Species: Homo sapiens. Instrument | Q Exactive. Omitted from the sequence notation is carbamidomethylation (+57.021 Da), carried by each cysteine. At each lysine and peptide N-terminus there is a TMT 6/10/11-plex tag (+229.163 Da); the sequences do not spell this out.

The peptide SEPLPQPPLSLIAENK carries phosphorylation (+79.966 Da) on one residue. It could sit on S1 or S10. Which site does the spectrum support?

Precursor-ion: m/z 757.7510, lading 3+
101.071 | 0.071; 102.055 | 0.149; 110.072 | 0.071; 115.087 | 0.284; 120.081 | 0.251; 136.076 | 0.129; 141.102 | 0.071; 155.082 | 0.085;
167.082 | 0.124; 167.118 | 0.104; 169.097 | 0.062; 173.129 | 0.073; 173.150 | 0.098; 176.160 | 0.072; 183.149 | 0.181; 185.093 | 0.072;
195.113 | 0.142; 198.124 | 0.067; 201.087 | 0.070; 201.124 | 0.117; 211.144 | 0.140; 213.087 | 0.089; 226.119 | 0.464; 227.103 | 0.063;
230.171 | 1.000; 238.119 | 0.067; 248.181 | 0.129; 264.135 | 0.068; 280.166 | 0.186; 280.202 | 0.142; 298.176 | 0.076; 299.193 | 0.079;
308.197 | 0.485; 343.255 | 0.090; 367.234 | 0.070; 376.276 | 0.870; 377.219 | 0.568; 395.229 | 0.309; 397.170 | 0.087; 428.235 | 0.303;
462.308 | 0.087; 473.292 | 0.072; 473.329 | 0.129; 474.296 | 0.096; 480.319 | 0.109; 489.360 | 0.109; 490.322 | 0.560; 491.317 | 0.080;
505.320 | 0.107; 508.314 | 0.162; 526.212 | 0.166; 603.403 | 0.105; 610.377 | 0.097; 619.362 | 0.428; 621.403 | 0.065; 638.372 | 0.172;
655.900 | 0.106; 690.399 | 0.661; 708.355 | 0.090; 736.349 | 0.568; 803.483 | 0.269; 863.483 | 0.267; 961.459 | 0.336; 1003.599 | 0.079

The site is S1: S[Phospho]EPLPQPPLSLIAENK. Take b2 at 526.212, b4 at 736.349 and b6 at 961.459: this evidence fits S1 and not S10.

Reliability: high
Fragment assignments: 101.07 (Q immonium), 102.06 (E immonium), 230.17 (tag ion), 280.17 (int(PLS-H2O)), 298.18 (int(PLS)), 308.20 (int(PLP)), 376.28 (y1), 395.23 (int(PPLS)), 397.17 (b1), 428.24 (b2-H3PO4), 473.29 (y2-NH3), 490.32 (y2), 491.32 (y2 iso1), 508.31 (int(PPLSL)), 526.21 (b2), 619.36 (y3), 621.40 (int(PPLSLI)), 638.37 (b4-H3PO4), 655.90 (y10++), 690.40 (y4), 708.36 (a4), 736.35 (b4), 803.48 (y5), 863.48 (b6-H3PO4), 961.46 (b6), 1003.60 (y7)